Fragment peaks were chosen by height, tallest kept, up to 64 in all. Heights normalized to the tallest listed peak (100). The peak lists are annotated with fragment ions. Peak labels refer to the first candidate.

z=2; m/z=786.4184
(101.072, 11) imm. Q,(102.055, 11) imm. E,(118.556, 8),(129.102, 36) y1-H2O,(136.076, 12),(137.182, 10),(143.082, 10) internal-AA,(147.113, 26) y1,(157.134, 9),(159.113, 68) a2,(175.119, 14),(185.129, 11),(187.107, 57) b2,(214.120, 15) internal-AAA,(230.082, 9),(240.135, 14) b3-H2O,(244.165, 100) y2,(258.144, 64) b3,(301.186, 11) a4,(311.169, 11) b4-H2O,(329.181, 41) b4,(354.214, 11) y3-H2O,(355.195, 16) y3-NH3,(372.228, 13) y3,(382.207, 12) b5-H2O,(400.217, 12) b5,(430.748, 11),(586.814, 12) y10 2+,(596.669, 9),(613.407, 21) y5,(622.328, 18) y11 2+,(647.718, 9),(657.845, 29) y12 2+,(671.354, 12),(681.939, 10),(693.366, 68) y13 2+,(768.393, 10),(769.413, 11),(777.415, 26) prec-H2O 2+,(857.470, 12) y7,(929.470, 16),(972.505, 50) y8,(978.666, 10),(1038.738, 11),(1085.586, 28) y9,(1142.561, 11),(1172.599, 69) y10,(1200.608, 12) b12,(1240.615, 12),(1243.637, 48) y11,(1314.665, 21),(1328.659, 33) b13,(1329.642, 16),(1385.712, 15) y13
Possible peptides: {"SVAAASLDEDKLQPK": 0.99}
PTMs: none
Elemental formula: C67H114N18O25
Theoretical neutral mass: 1570.8203 Da
Precursor error: +1.3 ppm
Explained intensity: 80%
From protein: UVR domain-containing protein (AXG93_1040s1440, A0A176VF56)
Location: 342-356
Order taken from the database: S1-V2, E9-D10, K11-L12

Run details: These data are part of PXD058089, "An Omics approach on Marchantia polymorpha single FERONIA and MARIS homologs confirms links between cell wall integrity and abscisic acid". Species: Marchantia polymorpha. Proteolysis: trypsin. These are HCD spectra acquired on Q Exactive Plus.